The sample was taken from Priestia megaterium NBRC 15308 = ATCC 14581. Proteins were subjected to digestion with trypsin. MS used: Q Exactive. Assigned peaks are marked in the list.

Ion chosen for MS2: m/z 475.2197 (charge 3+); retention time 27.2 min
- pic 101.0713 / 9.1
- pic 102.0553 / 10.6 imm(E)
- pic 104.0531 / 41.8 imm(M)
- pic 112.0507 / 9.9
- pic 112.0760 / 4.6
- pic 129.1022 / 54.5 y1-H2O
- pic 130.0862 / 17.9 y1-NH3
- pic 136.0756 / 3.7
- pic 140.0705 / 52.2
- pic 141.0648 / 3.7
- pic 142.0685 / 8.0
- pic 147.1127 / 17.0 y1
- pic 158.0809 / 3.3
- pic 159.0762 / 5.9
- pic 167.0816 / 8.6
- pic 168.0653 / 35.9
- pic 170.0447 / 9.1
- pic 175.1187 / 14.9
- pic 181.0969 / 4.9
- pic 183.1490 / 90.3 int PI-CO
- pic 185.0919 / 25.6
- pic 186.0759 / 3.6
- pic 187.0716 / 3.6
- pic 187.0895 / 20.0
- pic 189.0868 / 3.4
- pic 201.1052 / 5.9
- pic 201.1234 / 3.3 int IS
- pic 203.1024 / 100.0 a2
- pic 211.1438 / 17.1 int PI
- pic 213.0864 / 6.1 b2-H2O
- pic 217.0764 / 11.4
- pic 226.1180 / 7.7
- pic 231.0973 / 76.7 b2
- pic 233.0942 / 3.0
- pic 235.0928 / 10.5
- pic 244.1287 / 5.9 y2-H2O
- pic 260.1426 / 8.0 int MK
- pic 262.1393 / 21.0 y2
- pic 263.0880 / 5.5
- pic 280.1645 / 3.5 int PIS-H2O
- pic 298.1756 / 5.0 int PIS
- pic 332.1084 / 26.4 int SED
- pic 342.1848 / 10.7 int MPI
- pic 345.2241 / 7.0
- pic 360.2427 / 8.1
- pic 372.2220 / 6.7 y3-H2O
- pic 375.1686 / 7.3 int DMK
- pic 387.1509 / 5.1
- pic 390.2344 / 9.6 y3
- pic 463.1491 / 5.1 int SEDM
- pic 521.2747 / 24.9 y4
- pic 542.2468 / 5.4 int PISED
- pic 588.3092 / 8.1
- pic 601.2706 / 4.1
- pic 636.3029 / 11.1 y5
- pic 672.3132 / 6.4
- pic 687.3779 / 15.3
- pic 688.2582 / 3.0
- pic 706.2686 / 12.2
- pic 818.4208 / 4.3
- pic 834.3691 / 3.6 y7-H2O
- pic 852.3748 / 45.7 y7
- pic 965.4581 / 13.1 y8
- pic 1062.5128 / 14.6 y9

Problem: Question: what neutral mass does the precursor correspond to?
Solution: 1422.637 Da; that is (m/z − 1.00728) times 3.

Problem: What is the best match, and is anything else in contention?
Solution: {"TEMPISEDMKDK": "very high"}
Likely co-fragmented peptide: MMVNEGIR (2+), giving y1 = 175.1187, b2 = 263.0880, y3 = 345.2241, y5 = 588.3092, y6 = 687.3779, y7 = 818.4208